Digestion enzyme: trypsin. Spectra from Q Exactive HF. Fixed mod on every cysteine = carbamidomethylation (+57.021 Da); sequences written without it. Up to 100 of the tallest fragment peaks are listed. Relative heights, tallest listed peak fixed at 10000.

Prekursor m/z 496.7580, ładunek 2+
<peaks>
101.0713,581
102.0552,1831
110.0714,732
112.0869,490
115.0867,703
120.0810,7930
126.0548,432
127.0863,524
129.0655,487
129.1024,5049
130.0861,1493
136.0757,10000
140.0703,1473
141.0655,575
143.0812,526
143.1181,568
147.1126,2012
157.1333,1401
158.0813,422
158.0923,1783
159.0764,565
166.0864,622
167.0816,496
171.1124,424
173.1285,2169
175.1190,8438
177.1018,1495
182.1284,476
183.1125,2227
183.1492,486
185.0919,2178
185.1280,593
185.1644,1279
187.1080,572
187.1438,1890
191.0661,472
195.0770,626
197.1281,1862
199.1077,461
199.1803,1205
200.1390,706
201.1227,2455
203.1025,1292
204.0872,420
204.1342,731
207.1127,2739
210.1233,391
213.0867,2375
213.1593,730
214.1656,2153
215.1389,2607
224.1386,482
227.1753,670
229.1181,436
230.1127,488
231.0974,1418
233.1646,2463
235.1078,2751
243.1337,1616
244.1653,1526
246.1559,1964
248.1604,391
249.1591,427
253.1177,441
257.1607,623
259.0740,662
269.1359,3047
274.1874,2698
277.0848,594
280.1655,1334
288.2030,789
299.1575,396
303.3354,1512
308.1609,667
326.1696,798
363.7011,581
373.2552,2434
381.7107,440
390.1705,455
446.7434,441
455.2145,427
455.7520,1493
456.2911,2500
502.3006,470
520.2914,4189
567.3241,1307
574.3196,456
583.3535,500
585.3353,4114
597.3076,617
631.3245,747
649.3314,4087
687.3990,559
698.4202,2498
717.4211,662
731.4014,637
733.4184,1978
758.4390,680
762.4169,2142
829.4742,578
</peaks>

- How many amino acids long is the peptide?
  The peptide is 8 residues long.

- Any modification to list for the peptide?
  Yes - oxidation on M5.

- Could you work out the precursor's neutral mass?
  Subtract 1.00728 from the m/z and multiply the result by 2: 991.501 Da.

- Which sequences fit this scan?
  ETLEM(+15.99)VVR
Match probability: 0.99

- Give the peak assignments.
  102.0552 [a1], 112.0869 [R-NH3 immonium], 158.0923 [y1-NH3], 175.1190 [y1], 203.1025 [a2], 213.0867 [b2-H2O], 231.0974 [b2], 257.1607 [y2-NH3], 274.1874 [y2], 326.1696 [b3-H2O], 373.2552 [y3], 381.7107 [y6++], 390.1705 [internal LEM(+15.99)], 455.2145 [b4-H2O], 456.2911 [y4-CH4SO], 520.2914 [y4], 585.3353 [y5-CH4SO], 631.3245 [y5-H2O], 649.3314 [y5], 698.4202 [y6-CH4SO], 762.4169 [y6]

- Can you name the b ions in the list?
  b2.

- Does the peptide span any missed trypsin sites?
  No, none.

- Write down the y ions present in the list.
  y1, y2, y3, y4, y5 and y6.